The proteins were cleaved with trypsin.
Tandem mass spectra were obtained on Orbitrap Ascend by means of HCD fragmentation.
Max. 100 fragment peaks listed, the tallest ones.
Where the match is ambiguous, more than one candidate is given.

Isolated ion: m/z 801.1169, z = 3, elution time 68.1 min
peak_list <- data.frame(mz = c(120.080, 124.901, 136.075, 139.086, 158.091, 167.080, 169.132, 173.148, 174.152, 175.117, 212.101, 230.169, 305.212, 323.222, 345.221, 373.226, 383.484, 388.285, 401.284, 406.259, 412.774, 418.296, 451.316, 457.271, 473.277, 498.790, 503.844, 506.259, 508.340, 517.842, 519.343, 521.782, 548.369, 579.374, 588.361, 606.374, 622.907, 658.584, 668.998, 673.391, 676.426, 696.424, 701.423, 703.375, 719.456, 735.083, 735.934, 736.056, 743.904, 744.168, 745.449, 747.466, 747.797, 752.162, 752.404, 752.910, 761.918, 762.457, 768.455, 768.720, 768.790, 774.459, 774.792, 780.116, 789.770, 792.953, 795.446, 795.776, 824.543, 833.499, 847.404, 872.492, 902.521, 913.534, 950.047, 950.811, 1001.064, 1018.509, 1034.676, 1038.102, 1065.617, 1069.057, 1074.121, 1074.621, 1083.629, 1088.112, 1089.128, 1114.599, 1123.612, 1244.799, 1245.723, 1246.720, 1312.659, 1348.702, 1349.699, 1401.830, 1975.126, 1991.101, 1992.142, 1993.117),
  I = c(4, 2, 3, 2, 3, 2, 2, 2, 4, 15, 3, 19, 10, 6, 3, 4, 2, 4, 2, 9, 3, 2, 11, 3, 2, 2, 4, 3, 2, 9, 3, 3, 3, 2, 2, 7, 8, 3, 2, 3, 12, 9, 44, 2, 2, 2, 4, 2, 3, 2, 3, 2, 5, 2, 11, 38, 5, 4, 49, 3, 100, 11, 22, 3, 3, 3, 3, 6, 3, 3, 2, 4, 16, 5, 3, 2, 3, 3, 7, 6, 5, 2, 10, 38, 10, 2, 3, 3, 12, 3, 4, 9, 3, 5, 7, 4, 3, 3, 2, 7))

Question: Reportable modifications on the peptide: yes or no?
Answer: Yes, it has a TMTpro tag on the N-terminus, phosphorylation on S6 and a TMTpro tag on K8.

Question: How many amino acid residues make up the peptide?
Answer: Peptide length = 16 residues.

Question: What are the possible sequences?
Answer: (tmtpro)-TISINS(ph)PK(tmtpro)AQTVQAVR
Confidence in the match: 99%

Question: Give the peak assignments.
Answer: 158.09 y1-NH3, 175.12 y1, 305.21 whole tag, 345.22 y3, 406.26 b1, 473.28 y4, 519.34 b2, 588.36 b3-H2O, 606.37 b3, 673.39 y6, 701.42 y10²⁺, 719.46 b4, 735.93 y11-H3PO4²⁺, 768.46 precursor-H3PO4³⁺, 768.79 precursor-H3PO4³⁺+i, 792.95 y12-H3PO4²⁺, 833.50 b5, 872.49 y8, 902.52 b6-H3PO4, 1401.83 y10

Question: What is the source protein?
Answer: PHD and RING finger domain-containing protein 1 (PHRF1, Q9P1Y6, Homo sapiens), residues 862 to 877.

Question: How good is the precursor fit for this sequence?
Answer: Error in ppm: -4.1 (calculated m/z 801.1202).

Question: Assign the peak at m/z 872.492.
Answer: m/z 872.492 = y8; the last 8 residues (AQTVQAVR), charge 1+.